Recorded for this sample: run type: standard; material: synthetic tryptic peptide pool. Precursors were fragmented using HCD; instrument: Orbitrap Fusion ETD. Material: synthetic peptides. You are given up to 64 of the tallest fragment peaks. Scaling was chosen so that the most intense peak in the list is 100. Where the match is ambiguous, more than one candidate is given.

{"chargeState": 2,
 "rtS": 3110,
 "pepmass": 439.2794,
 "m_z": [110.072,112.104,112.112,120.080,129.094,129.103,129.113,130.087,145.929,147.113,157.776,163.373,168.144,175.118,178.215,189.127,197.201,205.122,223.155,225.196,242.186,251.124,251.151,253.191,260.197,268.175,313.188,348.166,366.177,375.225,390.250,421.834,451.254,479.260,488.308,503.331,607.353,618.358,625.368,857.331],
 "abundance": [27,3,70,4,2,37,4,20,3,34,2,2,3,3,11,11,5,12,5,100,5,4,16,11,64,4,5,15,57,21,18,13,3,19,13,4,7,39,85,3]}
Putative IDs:
#1 (+26)-IIHLDLK, 0.30
#2 (+26)-LLHLDLK, 0.30
#3 (+26)-ILHLDLK, 0.30
Observed mass: 876.544 Da
Fragment matches, assuming the first:
m/z 110.07: imm H
m/z 112.11: a1
m/z 129.10: y1-H2O
m/z 130.09: y1-NH3
m/z 147.11: y1
m/z 223.16: int. IH-CO
m/z 225.20: a2
m/z 242.19: y2-H2O
m/z 251.15: int. IH
m/z 253.19: b2
m/z 260.20: y2
m/z 313.19: y5^2
m/z 366.18: int. HLD
m/z 375.23: y3
m/z 390.25: b3
m/z 479.26: int. IHLD
m/z 488.31: y4
m/z 503.33: b4
m/z 607.35: y5-H2O
m/z 618.36: b5
m/z 625.37: y5